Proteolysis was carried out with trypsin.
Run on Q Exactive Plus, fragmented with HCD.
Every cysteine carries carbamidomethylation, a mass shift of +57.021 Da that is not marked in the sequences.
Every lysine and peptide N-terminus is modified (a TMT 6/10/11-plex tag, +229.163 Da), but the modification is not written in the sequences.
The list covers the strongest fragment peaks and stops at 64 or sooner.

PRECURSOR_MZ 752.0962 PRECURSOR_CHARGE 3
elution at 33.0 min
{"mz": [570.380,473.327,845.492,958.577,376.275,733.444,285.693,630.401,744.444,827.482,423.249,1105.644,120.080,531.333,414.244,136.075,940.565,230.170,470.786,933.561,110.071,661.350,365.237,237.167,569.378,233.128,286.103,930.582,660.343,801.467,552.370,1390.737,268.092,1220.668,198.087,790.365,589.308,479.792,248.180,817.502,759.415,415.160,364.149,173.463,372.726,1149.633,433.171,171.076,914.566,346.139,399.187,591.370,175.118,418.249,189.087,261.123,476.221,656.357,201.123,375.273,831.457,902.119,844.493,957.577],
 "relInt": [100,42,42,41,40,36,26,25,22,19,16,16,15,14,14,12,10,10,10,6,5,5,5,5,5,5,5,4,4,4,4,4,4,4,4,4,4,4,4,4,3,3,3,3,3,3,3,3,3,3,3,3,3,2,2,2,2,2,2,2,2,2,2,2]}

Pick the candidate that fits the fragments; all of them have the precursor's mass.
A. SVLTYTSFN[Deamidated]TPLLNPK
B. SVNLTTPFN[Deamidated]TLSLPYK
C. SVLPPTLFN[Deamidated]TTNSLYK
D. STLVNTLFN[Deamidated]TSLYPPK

Final answer: D, STLVNTLFN[Deamidated]TSLYPPK. b and y ions matched to peaks: 4 for A, 3 for B, 1 for C and 16 for D.

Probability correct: 99%
Peak assignments: 120.080 -> imm F, 136.075 -> imm Y, 171.076 -> TS-H2O internal, 189.087 -> TS internal, 201.123 -> SL internal, 230.170 -> cleaved tag, 233.128 -> YP-CO internal, 237.167 -> y(2)++, 261.123 -> YP internal, 285.693 -> y(3)++, 346.139 -> FN[Deamidated]T-H2O internal, 364.149 -> FN[Deamidated]T internal, 376.275 -> y(1)+, 418.249 -> b(2)+, 473.327 -> y(2)+, 531.333 -> b(3)+, 552.370 -> y(3)-H2O+, 570.380 -> y(3)+, 630.401 -> b(4)+, 733.444 -> y(4)+, 744.444 -> b(5)+, 817.502 -> a(6)+, 827.482 -> b(6)-H2O+, 845.492 -> b(6)+, 930.582 -> a(7)+, 933.561 -> y(6)+, 940.565 -> b(7)-H2O+, 958.577 -> b(7)+, 1105.644 -> b(8)+, 1149.633 -> y(8)+, 1220.668 -> b(9)+, 1390.737 -> b(11)-H2O+